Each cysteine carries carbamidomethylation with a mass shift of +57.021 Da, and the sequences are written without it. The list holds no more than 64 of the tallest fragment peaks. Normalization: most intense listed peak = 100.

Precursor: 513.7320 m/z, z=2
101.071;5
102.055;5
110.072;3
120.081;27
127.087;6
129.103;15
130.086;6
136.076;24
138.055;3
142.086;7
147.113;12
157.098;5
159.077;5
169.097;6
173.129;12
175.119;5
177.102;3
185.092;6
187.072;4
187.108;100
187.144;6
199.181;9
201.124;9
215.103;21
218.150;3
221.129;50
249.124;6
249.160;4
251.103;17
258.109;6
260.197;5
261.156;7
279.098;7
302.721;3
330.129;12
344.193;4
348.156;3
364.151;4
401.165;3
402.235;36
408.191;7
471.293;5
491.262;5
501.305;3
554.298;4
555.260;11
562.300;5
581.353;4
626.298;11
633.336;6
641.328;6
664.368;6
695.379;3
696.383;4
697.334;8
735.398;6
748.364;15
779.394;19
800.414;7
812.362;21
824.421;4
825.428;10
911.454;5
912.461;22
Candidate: DVDAAFM[Oxidation]NK (prob. 90%) / DVDAAYMNK (prob. 10%)
Different peptides fit this precursor.
Modifications: oxidation on M7
Formula: C43H67N11O16S
Calculated monoisotopic mass: 1025.4488 Da
Mass error: +0.6 ppm
Bonds covered: 7 of 8
Order not shown by the fragments: D1-V2
Fragment matches (first sequence): a2 = 187.108, Imm-F = 120.081, y7 = 812.362, b2 = 215.103, y7-CH4SO = 748.364, y1-H2O = 129.103, y1 = 147.113, b3 = 330.129, y5 = 626.298, y4 = 555.260, y6 = 697.334, y3 = 408.191, y2 = 261.156, y1-NH3 = 130.086, y6-CH4SO = 633.336, int(DAA) = 258.109, y4-CH4SO = 491.262, y5-CH4SO = 562.300, y3-CH4SO = 344.193, b4 = 401.165

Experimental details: Species of origin: Homo sapiens. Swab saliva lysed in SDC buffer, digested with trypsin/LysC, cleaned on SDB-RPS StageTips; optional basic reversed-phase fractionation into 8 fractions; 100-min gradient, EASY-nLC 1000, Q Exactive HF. The digesting enzyme was trypsin. Ion dissociation was performed by HCD.